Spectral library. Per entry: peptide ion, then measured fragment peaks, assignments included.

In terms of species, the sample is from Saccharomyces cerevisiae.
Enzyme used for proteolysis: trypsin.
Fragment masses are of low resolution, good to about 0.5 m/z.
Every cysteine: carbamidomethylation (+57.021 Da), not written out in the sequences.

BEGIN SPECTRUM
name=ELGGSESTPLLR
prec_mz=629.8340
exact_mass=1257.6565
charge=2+
ProductMz	intensity	annotation
244.18	7
247.19	15
268.13	11
276.20	9
279.13	7
282.19	20	b(3)-H2O
288.24	13	y(2)
300.20	17	b(3)
311.21	19
312.20	18
339.17	10	b(4)-H2O
356.31	14
358.18	15
381.22	8
392.23	7
400.24	8
401.32	17	y(3)
405.20	9
408.23	15	y(7)++
416.25	13	a(5)
419.63	8
426.24	18	b(5)-H2O
430.28	7
442.79	11
444.25	7
444.26	8	b(5)
445.21	12
449.73	14
452.29	9
466.20	8
481.34	7
481.35	20	y(4)-NH3
484.78	11
490.80	9
492.26	13
493.28	8
498.38	100	y(4)
499.38	30	y(4) isotope
501.27	12
508.81	8	y(10)++
511.29	8
522.30	7
526.77	10
534.80	15
537.09	7
537.27	20
545.76	11
547.34	7
552.24	8
555.28	32	b(6)-H2O
556.28	9	b(6)-H2O isotope
565.35	9	y(11)++
570.34	10
585.40	12
586.36	8
594.29	8
597.85	10
599.42	77	y(5)
602.86	19
603.36	16
607.85	9
611.86	30
612.37	32
612.74	8
612.87	7
614.32	7
620.87	9	p-H2O++
624.29	11
642.31	13	b(7)-H2O
650.44	18
681.31	8
686.46	62	y(6)
687.46	23	y(6) isotope
688.47	13
707.34	8
725.36	9
743.41	8	b(8)-H2O
748.36	8
756.31	9
768.38	7
797.49	9	y(7)-H2O
815.50	56	y(7)
816.49	13	y(7) isotope
817.51	10
848.50	8
902.54	37	y(8)
903.42	8	y(8) isotope
903.52	7
903.55	8
904.54	8
946.40	9
951.40	7
959.49	9
959.55	13	y(9)
959.57	8
960.56	18
1016.57	37	y(10)
1017.57	40
1018.58	13
1098.50	8
END SPECTRUM
Reliability: 0.99

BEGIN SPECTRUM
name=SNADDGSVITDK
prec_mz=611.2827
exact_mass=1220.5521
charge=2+
ProductMz	intensity	annotation
228.14	31
256.14	48	b(3)-NH3
262.18	10	y(2)
273.16	18	b(3)
274.16	12
302.14	17
325.15	13
363.23	100	y(3)
367.24	13
371.16	24	b(4)-NH3
385.22	13
388.18	22	b(4)
415.21	15
428.18	28
431.77	24
440.15	13
448.32	12
451.20	11
458.19	21
458.25	13	y(4)-H2O
476.29	12
476.31	80	y(4)
477.31	21	y(4) isotope
480.29	13
486.18	17	b(5)-NH3
503.24	11
503.31	19	b(5)
505.80	15
510.79	16
517.26	13
527.25	39
527.78	12
537.30	15
541.78	15
542.30	13
545.25	12
545.33	12
554.20	12
557.76	16
567.81	13
569.81	17
571.32	13
573.32	13
575.38	37	y(5)
576.39	19	y(5) isotope
580.81	14
584.23	17
584.79	16
589.87	12
593.80	26
594.79	12
594.81	14
596.27	12
602.24	12
602.32	29	p-H2O++
602.82	21
603.30	13
603.32	18
603.88	11
613.33	17
630.23	13	b(7)-NH3
630.25	13
631.24	11
649.30	12
683.30	13
683.33	20
694.29	15
701.31	14
704.41	11
711.30	18
711.40	16
719.43	93	y(7)
720.43	65
728.32	12	b(8)-H2O
728.34	11
729.31	14	b(8)-NH3
730.33	21
735.44	23
736.30	11
746.27	14	b(8)
746.34	12
785.39	11
813.40	15
821.47	17
834.43	14
834.46	77	y(8)
835.48	15	y(8) isotope
836.47	11
852.45	10
925.43	11
931.49	20	y(9)-H2O
949.49	95	y(9)
950.48	54	y(9) isotope
960.52	10	b(10)
979.51	10
1020.52	18	y(10)
1021.54	25
1022.52	12
1022.54	21
1059.54	12
END SPECTRUM
Reliability: 0.99